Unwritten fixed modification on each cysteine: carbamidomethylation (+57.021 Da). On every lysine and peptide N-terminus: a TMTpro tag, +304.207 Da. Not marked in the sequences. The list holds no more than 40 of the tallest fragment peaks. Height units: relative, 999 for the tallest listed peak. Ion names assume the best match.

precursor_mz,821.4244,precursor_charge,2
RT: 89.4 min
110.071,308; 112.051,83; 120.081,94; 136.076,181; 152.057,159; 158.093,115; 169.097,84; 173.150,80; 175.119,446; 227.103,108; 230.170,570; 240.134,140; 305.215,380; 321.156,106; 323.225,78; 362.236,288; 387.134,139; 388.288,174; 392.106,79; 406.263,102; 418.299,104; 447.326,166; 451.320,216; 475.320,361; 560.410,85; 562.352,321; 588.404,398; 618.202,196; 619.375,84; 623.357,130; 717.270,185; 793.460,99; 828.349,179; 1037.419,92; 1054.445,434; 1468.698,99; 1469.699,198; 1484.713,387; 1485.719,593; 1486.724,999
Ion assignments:
175.119: y1
828.349: y6
1054.445: y8
362.236: b1
475.320: b2
588.404: b3
158.093: y1-NH3
321.156: y2-NH3
1037.419: y8-NH3
447.326: a2
560.410: a3
387.134: int PEC
392.106: int CCA
618.202: int PECCA
717.270: int PECCAV
136.076: immonium Y
305.215: tag ion
Peptide call: GLIPECCAVYR
Probability: 0.99
Calculated monoisotopic mass: 1640.8339 Da
Bonds covered: 5 of 10
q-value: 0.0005
From protein: Serine/threonine-protein kinase B-raf (BRAF, P15056)
Residues: 189-199
Species: Homo sapiens
Measured neutral mass: 1640.834 Da
Order not fixed by the main ion series: P4-E5, C6-Y10

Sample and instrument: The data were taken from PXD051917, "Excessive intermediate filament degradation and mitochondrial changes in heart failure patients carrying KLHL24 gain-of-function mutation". Derived from Homo sapiens. Protein cleavage by trypsin. Measured on Orbitrap Exploris 480 (HCD).